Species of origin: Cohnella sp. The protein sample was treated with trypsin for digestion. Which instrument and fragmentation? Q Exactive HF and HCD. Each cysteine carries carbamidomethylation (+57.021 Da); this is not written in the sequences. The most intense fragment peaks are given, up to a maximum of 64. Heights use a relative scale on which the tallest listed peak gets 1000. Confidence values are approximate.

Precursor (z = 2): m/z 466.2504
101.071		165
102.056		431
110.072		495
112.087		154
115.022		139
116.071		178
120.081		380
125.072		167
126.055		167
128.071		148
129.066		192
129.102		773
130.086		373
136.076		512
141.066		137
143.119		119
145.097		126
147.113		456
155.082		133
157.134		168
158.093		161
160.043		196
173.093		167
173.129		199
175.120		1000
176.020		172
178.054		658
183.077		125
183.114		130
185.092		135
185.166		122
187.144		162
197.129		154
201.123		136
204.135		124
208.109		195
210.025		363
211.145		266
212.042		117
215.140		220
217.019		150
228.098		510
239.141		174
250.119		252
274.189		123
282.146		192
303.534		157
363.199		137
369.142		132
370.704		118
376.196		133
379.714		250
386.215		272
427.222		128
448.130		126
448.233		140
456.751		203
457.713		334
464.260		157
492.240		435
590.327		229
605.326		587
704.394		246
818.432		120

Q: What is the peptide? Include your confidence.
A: [Acetyl]-ANVLETSR
Certainty: 85%
Also possible: anything else (prob. 15%)

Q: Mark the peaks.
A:
y1+: 175.120
y3+: 363.199
y4+: 492.240
y5+: 605.326
y6+: 704.394
y7+: 818.432
b2+: 228.098
y1-NH3+: 158.093
imm. E: 102.056
imm. R-NH3: 112.087